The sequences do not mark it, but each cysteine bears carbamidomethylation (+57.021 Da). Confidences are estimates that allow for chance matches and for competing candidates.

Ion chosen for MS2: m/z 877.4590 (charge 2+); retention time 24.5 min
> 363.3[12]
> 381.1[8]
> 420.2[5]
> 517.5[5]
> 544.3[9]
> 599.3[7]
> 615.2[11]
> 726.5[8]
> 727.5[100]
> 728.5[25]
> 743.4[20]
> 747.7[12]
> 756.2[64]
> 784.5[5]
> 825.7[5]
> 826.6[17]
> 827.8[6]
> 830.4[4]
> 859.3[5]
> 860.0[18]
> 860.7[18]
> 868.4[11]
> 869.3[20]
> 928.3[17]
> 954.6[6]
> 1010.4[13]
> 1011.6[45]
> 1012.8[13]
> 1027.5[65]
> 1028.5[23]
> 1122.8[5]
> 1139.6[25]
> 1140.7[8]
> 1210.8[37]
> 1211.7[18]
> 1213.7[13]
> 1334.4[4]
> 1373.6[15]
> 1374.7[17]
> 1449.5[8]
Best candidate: NEHYAQGQVPLQTLR
Match confidence: very high
Modifications: none
Monoisotopic mass: 1752.8907 Da
Precursor mass error: +7.2 ppm
Intensity explained: 83%
Bond coverage: 9 of 14
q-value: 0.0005
Order not shown by the fragments: N1-E2, P10-L11, Q12-R15
Ion assignments: 363.3: b3-H2O | 381.1: b3 | 517.5: y4 | 544.3: b4 | 615.2: b5 | 726.5: b6-NH3 | 727.5: y6 | 728.5: y6 iso1 | 743.4: b6 | 756.2: y13++ | 826.6: y7 | 827.8: y7 iso1 | 868.4: precursor-H2O++ | 869.3: precursor-NH3++ | 928.3: b8 | 954.6: y8 | 1010.4: b9-NH3 | 1011.6: y9 | 1012.8: y9 iso1 | 1027.5: b9 | 1028.5: b9 iso1 | 1122.8: y10-NH3 | 1139.6: y10 | 1140.7: y10 iso1 | 1210.8: y11 | 1211.7: y11 iso1 | 1373.6: y12

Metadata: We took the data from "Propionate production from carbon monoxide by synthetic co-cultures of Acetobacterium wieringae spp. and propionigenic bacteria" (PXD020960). The study covers Acetobacterium wieringae and Anaerotignum neopropionicum DSM 3847. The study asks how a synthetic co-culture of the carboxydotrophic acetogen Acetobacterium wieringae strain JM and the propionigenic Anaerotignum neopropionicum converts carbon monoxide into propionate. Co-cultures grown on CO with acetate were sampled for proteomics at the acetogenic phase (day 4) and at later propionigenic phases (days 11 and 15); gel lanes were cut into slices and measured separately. Digestion: trypsin. Instrument: LTQ Orbitrap (fragmentation by CID). Expect fragment mass errors of up to 0.5 m/z.